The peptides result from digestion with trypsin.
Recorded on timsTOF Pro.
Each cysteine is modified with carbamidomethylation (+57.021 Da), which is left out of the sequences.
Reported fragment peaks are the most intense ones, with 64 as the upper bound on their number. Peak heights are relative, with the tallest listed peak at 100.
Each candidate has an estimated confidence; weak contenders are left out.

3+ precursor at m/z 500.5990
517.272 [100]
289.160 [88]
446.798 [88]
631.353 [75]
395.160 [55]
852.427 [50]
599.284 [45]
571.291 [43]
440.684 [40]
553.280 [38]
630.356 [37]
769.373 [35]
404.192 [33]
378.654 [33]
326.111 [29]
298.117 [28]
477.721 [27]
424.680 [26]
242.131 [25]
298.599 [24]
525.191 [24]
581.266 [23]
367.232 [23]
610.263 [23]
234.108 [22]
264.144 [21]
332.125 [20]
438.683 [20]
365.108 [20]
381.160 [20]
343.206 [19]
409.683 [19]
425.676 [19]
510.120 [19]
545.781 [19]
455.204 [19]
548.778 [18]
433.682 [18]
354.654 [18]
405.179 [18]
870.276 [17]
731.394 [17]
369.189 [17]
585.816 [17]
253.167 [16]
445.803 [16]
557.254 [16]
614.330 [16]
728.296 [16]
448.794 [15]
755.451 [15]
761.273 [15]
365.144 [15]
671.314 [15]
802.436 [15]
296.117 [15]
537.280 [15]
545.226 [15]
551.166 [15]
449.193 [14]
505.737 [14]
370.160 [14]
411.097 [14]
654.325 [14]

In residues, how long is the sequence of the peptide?
13 residues long.

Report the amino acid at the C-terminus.
R = arginine.

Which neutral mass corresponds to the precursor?
1498.775 Da [(m/z − 1.00728) × 3].

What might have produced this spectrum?
VPDTWVATLLDNR
Estimated probability: 99%
Lower-ranked matches: none

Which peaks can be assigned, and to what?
[(517.272, "y4+"), (289.160, "y2+"), (852.427, "b8-H2O+"), (599.284, "b5+"), (630.356, "y5+"), (769.373, "b7+"), (404.192, "y3+"), (581.266, "b5-H2O+"), (731.394, "y6+"), (585.816, "y10-H2O++"), (802.436, "y7+")]

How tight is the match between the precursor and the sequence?
Theory gives m/z 500.5999; the error is then -1.9 ppm.

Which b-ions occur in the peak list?
b5 and b7.